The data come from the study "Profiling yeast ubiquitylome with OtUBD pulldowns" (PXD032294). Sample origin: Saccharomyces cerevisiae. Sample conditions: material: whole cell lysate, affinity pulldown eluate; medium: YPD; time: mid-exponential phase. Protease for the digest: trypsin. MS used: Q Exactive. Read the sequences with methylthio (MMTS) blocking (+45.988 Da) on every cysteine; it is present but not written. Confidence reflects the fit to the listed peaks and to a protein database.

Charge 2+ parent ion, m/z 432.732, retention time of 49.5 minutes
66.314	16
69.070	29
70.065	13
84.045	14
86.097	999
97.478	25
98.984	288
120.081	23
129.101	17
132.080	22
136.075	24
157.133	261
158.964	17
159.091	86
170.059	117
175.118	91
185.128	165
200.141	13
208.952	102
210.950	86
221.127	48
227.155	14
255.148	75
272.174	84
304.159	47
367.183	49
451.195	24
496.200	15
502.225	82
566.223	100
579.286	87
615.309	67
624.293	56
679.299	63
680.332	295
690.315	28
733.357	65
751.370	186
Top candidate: IATFQER, 99%
Formula: C38H61N11O12
Theoretical neutral mass: 863.4501 Da
Cleavages seen: 5 of 6
Species: Saccharomyces cerevisiae
Residues whose order the peaks leave open: F4-Q5
Ion assignments:
84.045: E-H2O immonium
86.097: L/I immonium
120.081: F immonium
157.133: a2
175.118: y1
185.128: b2
304.159: y2
367.183: y6-H2O(2+)
579.286: y4
680.332: y5
733.357: y6-H2O
751.370: y6